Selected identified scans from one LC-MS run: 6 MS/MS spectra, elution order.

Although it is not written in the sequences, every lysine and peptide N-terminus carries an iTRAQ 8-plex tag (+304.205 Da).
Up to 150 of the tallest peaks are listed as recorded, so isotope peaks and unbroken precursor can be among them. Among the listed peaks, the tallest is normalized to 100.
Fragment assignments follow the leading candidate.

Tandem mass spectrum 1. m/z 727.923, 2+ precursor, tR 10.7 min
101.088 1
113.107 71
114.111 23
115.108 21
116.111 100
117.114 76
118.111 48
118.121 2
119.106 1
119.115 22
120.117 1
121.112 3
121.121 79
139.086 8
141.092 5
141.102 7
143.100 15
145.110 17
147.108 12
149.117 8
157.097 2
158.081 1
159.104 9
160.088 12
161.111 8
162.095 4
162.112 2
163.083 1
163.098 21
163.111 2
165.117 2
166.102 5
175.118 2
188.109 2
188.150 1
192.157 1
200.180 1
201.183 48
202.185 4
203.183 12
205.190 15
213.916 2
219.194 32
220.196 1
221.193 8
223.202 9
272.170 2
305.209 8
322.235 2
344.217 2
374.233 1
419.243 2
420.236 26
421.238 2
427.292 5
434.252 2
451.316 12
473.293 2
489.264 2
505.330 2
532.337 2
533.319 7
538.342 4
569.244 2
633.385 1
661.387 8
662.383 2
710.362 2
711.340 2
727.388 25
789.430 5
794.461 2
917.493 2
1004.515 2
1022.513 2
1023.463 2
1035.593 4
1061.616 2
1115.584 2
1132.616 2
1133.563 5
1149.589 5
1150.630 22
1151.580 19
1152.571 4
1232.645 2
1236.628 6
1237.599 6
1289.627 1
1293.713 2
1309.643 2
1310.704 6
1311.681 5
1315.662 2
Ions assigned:
113.107 → reporter ion
114.111 → reporter ion
115.108 → reporter ion
116.111 → reporter ion
117.114 → reporter ion
118.111 → reporter ion
118.121 → reporter ion
119.106 → reporter ion
119.115 → reporter ion
120.117 → reporter ion
121.112 → reporter ion
121.121 → reporter ion
305.209 → tag ion
420.236 → b1
421.238 → b1 isotope
451.316 → y1
505.330 → a2
533.319 → b2
538.342 → y2
633.385 → a3
661.387 → b3
789.430 → b4
794.461 → y4
917.493 → b5
1004.515 → b6
1035.593 → y6
Rank 1: DLQQQSK
Conf.: almost certain

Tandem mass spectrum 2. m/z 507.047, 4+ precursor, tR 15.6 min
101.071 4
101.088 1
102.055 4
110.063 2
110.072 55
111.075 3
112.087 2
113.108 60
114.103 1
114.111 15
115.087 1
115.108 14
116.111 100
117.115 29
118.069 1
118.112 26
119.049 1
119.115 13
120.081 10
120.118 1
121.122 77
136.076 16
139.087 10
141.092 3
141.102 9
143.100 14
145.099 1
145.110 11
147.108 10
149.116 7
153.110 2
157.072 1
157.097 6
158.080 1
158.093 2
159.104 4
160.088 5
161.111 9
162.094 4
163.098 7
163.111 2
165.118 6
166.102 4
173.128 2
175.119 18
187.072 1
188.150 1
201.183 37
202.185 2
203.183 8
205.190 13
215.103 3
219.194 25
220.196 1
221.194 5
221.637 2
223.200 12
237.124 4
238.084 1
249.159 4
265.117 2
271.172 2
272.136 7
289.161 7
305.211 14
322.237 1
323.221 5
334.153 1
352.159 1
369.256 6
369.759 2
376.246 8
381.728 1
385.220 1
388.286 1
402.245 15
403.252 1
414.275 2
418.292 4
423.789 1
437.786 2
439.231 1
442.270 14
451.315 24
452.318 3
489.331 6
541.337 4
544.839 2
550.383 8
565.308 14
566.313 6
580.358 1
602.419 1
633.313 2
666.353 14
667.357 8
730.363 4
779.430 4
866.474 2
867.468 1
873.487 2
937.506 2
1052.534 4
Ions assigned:
110.072 → imm H
111.075 → imm H isotope
112.087 → imm R-NH3
113.108 → reporter ion
114.103 → reporter ion
114.111 → reporter ion
115.108 → reporter ion
116.111 → reporter ion
117.115 → reporter ion
118.112 → reporter ion
119.115 → reporter ion
120.118 → reporter ion
121.122 → reporter ion
136.076 → imm Y
158.093 → y1-NH3
175.119 → y1
272.136 → y2-NH3
289.161 → y2
305.211 → tag ion
352.159 → internal HVD
369.256 → b1 2+
369.759 → b1 2+ isotope
385.220 → y3-NH3
402.245 → y3
437.786 → b2 2+
544.839 → b4 2+
565.308 → y4
566.313 → y4 isotope
580.358 → b5 2+
666.353 → y5
667.357 → y5 isotope
779.430 → y6
866.474 → y7
937.506 → y8
1052.534 → y9
Rank 1: KHVDASLTYINR
Conf.: almost certain

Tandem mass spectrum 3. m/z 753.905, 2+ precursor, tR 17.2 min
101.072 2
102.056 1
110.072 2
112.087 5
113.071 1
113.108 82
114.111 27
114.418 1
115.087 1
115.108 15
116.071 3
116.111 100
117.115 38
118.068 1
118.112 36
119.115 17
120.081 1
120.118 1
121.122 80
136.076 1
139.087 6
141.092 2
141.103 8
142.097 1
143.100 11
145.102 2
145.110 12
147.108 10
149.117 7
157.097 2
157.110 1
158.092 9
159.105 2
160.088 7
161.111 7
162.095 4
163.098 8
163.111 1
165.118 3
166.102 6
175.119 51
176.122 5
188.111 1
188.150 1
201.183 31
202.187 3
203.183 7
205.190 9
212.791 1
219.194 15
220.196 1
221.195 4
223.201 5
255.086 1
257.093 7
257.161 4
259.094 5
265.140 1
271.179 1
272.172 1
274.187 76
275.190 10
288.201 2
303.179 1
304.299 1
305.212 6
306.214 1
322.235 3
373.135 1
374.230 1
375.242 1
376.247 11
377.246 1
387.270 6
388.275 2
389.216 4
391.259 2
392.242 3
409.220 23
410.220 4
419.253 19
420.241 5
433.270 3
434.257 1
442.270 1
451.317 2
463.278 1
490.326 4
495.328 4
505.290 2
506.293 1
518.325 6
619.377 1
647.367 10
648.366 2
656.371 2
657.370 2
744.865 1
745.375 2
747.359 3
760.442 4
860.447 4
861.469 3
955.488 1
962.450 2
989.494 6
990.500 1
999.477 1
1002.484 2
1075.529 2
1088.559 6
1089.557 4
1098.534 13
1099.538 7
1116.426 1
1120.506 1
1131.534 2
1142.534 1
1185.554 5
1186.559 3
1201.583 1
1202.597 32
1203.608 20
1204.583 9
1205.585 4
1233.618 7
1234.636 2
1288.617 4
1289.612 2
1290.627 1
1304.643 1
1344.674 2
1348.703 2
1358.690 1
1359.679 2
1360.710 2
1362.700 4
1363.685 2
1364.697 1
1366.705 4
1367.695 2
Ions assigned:
101.072 → imm Q
102.056 → imm E
112.087 → imm R-NH3
113.108 → reporter ion
114.111 → reporter ion
115.108 → reporter ion
116.111 → reporter ion
117.115 → reporter ion
118.112 → reporter ion
119.115 → reporter ion
120.118 → reporter ion
121.122 → reporter ion
157.110 → y1-H2O
158.092 → y1-NH3
175.119 → y1
176.122 → y1 isotope
257.161 → y2-NH3
274.187 → y2
275.190 → y2 isotope
305.212 → tag ion
306.214 → tag ion isotope
373.135 → internal QED
389.216 → y3
391.259 → a1
419.253 → b1
490.326 → a2
518.325 → b2
619.377 → a3
647.367 → b3
648.366 → b3 isotope
747.359 → y6
760.442 → b4
860.447 → y7
989.494 → y8
990.500 → y8 isotope
1088.559 → y9
1089.557 → y9 isotope
1233.618 → b8
Rank 1: NVELTQEDVR
Conf.: almost certain

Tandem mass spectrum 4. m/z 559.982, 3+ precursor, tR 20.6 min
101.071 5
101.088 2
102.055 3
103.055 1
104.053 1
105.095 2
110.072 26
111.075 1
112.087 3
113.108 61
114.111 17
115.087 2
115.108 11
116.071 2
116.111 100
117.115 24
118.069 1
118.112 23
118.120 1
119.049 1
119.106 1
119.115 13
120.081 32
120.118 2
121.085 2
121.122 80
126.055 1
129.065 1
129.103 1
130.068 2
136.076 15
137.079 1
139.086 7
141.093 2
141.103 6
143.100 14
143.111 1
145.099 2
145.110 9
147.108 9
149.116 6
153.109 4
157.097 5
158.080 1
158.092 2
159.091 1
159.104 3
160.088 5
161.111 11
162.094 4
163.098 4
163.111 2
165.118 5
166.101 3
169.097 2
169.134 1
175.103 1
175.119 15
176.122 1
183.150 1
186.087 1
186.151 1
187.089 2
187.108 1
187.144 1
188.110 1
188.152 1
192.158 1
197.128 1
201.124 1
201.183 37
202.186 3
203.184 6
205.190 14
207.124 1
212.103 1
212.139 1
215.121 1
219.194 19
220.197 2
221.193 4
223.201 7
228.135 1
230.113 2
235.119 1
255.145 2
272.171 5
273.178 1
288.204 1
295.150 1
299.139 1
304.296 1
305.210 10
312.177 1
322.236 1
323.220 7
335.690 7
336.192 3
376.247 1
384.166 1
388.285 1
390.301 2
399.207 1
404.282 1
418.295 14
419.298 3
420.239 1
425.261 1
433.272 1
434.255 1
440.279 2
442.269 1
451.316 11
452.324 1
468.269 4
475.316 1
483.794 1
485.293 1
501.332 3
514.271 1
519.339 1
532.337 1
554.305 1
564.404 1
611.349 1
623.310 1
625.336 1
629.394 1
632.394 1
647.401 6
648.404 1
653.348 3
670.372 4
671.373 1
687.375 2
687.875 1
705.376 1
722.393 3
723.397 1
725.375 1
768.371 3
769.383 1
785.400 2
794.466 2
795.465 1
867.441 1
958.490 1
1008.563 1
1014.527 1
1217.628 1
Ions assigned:
101.071 → imm Q
112.087 → imm R-NH3
113.108 → reporter ion
114.111 → reporter ion
115.108 → reporter ion
116.111 → reporter ion
117.115 → reporter ion
118.112 → reporter ion
118.120 → reporter ion
119.106 → reporter ion
119.115 → reporter ion
120.118 → reporter ion
121.122 → reporter ion
158.092 → y1-NH3
175.119 → y1
176.122 → y1 isotope
255.145 → y2-NH3
272.171 → y2
305.210 → tag ion
335.690 → y6 2+
336.192 → y6 2+ isotope
390.301 → a1
399.207 → internal GQGR
418.295 → b1
419.298 → b1 isotope
468.269 → y4-NH3
485.293 → y4
501.332 → b2-H2O
519.339 → b2
554.305 → prec-NH3 3+
629.394 → b3-H2O
647.401 → b3
648.404 → b3 isotope
653.348 → y6-NH3
670.372 → y6
671.373 → y6 isotope
768.371 → y7-NH3
785.400 → y7
794.466 → b4
795.465 → b4 isotope
867.441 → y8-NH3
1008.563 → b6
Rank 1: LTQFVDGQGRPR
Conf.: almost certain

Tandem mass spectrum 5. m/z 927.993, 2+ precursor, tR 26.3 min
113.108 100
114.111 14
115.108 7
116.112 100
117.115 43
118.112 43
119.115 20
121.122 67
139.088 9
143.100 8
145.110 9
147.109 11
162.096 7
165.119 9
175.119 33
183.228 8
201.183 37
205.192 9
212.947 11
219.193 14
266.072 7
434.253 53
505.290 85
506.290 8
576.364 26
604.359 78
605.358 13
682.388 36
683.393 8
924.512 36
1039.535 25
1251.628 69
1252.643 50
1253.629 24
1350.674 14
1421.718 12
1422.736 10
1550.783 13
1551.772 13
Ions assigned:
113.108 → reporter ion
114.111 → reporter ion
115.108 → reporter ion
116.112 → reporter ion
117.115 → reporter ion
118.112 → reporter ion
119.115 → reporter ion
121.122 → reporter ion
175.119 → y1
434.253 → b1
505.290 → b2
506.290 → b2 isotope
576.364 → a3
604.359 → b3
605.358 → b3 isotope
682.388 → y6
683.393 → y6 isotope
924.512 → y8
1039.535 → y9
1251.628 → y11
1350.674 → y12
1421.718 → y13
Rank 1: EAVPDDLEPLPAER
Conf.: almost certain

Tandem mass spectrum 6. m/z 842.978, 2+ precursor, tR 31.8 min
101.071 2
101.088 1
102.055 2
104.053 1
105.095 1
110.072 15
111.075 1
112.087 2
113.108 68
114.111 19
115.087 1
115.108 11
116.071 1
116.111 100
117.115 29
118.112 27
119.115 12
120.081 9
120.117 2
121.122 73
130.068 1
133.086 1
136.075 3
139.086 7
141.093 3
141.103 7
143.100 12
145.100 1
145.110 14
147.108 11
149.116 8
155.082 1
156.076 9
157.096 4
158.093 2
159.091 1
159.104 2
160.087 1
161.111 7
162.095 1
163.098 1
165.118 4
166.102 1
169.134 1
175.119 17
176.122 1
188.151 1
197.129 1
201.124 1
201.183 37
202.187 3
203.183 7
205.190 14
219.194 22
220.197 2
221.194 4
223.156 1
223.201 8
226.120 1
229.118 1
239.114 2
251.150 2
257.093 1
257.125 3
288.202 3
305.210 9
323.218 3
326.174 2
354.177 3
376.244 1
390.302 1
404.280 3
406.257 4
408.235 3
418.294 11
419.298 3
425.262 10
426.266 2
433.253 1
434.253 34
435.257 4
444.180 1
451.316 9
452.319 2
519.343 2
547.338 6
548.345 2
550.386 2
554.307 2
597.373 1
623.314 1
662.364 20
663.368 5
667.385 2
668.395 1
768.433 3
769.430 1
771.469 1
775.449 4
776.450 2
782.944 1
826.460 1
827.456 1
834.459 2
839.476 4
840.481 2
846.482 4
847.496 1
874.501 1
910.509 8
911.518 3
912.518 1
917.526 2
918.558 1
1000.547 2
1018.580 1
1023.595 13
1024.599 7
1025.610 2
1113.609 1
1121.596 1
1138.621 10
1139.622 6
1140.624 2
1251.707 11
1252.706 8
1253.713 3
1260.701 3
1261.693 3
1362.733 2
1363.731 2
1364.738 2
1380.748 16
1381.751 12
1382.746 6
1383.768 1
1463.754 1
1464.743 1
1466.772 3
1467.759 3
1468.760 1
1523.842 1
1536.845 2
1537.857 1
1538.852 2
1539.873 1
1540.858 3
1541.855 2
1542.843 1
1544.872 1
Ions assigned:
102.055 → imm E
110.072 → imm H
111.075 → imm H isotope
112.087 → imm R-NH3
113.108 → reporter ion
114.111 → reporter ion
115.108 → reporter ion
116.111 → reporter ion
117.115 → reporter ion
118.112 → reporter ion
119.115 → reporter ion
120.117 → reporter ion
121.122 → reporter ion
158.093 → y1-NH3
175.119 → y1
176.122 → y1 isotope
288.202 → y2
305.210 → tag ion
406.257 → a1
408.235 → y3-NH3
425.262 → y3
426.266 → y3 isotope
434.253 → b1
435.257 → b1 isotope
519.343 → a2
547.338 → b2
548.345 → b2 isotope
554.307 → y4
662.364 → b3
663.368 → b3 isotope
667.385 → y5
668.395 → y5 isotope
768.433 → y6
769.430 → y6 isotope
775.449 → b4
776.450 → b4 isotope
834.459 → prec-NH3 2+
839.476 → y7
840.481 → y7 isotope
846.482 → b5
910.509 → y8
911.518 → y8 isotope
912.518 → y8 2nd isotope
917.526 → b6
1000.547 → b7-H2O
1018.580 → b7
1023.595 → y9
1024.599 → y9 isotope
1025.610 → y9 2nd isotope
1121.596 → y10-NH3
1138.621 → y10
1139.622 → y10 isotope
1140.624 → y10 2nd isotope
1251.707 → y11
1252.706 → y11 isotope
1253.713 → y11 2nd isotope
1260.701 → b9
1261.693 → b9 isotope
Rank 1: EIDIAATLEHIR
Conf.: almost certain

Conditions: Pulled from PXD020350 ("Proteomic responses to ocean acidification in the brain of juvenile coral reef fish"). Sampled organism(s): Acanthochromis polyacanthus. Sample details: material: whole brain; time: juvenile, 5 weeks old; extract: protein, tryptic peptides, SCX fractionated; mixed channels: control and elevated CO2 (short-term, long-term, inter-generational) for sensitive and tolerant parental phenotypes. The protein sample was treated with trypsin for digestion. The mass spectrometer used for acquisition was Q Exactive HF.